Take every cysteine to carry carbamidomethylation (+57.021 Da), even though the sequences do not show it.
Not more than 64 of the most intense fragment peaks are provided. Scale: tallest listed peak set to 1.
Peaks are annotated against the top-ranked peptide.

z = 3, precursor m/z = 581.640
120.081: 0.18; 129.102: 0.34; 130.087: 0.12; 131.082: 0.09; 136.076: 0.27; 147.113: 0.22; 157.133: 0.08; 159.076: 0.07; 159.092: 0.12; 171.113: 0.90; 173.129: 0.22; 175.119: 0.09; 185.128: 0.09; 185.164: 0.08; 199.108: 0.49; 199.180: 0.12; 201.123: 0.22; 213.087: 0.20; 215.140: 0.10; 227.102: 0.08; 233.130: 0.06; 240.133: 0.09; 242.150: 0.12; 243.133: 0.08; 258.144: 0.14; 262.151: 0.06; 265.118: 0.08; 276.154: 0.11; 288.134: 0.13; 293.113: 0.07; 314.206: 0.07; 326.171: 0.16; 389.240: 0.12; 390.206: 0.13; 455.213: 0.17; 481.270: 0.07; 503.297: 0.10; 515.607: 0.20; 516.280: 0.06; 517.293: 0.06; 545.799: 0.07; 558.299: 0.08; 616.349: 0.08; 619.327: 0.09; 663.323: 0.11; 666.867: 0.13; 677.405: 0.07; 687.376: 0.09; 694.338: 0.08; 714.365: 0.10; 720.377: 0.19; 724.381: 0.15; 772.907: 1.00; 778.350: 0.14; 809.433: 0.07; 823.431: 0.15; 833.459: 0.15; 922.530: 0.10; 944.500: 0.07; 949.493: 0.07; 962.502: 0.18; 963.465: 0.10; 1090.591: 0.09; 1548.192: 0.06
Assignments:
y1+: 147.113
y2+: 276.154
y3+: 389.240
y5+: 619.327
y6+: 720.377
y7+: 833.459
y8+: 962.502
y9+: 1090.591
y9++: 545.799
y11++: 666.867
y12++: 724.381
y13++: 772.907
y13+++: 515.607
y14++: 823.431
b2+: 199.108
y1-H2O+: 129.102
y1-NH3+: 130.087
y2-H2O+: 258.144
y8-H2O+: 944.500
a2+: 171.113
PD internal: 213.087
LT internal: 215.140
LE internal: 243.133
PDL internal: 326.171
PDLE internal: 455.213
Match: PTPDLEKELTTELEK 99%
Modifications: none
Elemental formula: C76H127N17O29
Calculated monoisotopic mass: 1741.8986 Da
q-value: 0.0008
Protein match: ATP synthase-coupling factor 6, mitochondrial (PSYICH_LOCUS1437, A0A9P0G6J9)
Location: 61-75
Measured neutral mass: 1741.898 Da
Peptide ends: one end was not made by the enzyme

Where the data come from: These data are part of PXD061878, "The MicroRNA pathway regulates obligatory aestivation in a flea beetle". Taxonomy: Psylliodes chrysocephalus. Experimental condition: material: whole body, adult females (pool of 4). Proteins were subjected to digestion with trypsin. Acquisition details: instrument Q Exactive, fragmentation HCD.